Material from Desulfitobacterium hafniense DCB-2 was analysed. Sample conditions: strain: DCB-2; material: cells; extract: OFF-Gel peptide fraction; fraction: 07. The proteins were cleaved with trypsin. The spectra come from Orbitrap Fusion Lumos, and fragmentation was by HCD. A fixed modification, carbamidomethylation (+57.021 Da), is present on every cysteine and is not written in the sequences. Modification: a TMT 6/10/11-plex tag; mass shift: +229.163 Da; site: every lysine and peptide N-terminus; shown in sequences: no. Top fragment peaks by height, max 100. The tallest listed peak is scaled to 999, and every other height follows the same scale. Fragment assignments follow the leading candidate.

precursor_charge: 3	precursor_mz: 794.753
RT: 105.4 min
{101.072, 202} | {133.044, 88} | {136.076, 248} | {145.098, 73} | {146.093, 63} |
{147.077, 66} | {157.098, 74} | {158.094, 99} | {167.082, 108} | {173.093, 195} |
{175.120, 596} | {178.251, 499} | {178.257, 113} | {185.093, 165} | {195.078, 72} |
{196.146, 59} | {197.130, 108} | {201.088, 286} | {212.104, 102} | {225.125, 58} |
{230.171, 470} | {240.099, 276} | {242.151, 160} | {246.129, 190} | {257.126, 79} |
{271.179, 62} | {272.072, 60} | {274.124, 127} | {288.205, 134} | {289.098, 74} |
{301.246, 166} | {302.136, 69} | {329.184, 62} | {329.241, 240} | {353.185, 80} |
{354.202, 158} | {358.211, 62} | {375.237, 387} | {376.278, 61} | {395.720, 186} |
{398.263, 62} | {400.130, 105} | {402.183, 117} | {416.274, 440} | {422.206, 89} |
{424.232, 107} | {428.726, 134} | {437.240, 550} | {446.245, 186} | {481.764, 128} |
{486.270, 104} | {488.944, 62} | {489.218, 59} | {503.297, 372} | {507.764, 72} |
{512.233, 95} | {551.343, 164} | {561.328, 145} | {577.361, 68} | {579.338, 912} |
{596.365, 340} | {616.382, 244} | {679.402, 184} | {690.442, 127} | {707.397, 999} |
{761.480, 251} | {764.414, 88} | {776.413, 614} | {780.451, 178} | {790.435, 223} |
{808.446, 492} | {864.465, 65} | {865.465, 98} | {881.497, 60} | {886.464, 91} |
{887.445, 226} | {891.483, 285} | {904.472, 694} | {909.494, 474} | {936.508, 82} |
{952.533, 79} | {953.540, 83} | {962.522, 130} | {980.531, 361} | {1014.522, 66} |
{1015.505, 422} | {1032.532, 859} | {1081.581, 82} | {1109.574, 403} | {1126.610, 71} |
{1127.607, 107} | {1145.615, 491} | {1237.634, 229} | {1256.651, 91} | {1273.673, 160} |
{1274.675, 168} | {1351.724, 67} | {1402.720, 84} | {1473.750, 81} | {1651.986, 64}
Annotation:
y1: 175.120
y2: 288.205
y3: 375.237
y4: 503.297
y5: 616.382
y6: 776.413
y7: 904.472
y8: 1032.532
y9: 1145.615
y10: 1273.673
y11: 1402.720
y12: 1473.750
b1: 329.241
b2: 416.274
b3: 579.338
b4: 707.397
b5: 808.446
b6: 909.494
b7: 980.531
b8: 1109.574
b9: 1237.634
y1-NH3: 158.094
y2-NH3: 271.179
y3-NH3: 358.211
y4-NH3: 486.270
y7-H2O: 886.464
y7-NH3: 887.445
y8-H2O: 1014.522
y8-NH3: 1015.505
y8-H2O(2+): 507.764
y9-H2O: 1127.607
y10-NH3: 1256.651
b2-H2O: 398.263
b3-H2O: 561.328
b5-H2O: 790.435
b6-H2O: 891.483
b7-H2O: 962.522
a1: 301.246
a3: 551.343
a4: 679.402
a5: 780.451
a6: 881.497
a7: 952.533
a8: 1081.581
internal-TA-CO: 145.098
internal-TA: 173.093
internal-AE: 201.088
internal-QL: 242.151
internal-CI-CO: 246.129
internal-QQ: 257.126
internal-CI: 274.124
internal-QC: 289.098
internal-TAE: 302.136
internal-IQS: 329.184
internal-QCI: 402.183
internal-CIQS: 489.218
immonium Q: 101.072
immonium C(cam): 133.044
immonium Y: 136.076
whole tag: 230.171
a7 13C: 953.540
y10 13C: 1274.675
Candidates, best first:
  VSYQTTAEQLQQCIQSLR (prob. 99%)
Mods: only the fixed ones; Chemical formula: C98[13C]4H169N28[15N]O34S; Explained intensity: 75%; Organism: Desulfitobacterium hafniense; Order not shown by the fragments: none